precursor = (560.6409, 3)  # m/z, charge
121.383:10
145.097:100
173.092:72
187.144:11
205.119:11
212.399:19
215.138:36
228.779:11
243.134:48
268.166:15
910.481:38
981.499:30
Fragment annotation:
| m/z | ion |
|---|---|
| 910.481 | y8 |
| 981.499 | y9 |
| 173.092 | b2 |
| 145.097 | a2 |
| 187.144 | internal TL-CO |
| 215.138 | internal TL |
| 243.134 | internal LE |
Top hit: TAATLLQAHADLEGIR (toss-up)
Observed mass: 1678.901 Da

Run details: Sample organism: Microbacterium sp. Experimental condition: strain: Viu2A. Enzymatic digestion was performed using trypsin. Data were collected on Q Exactive HF.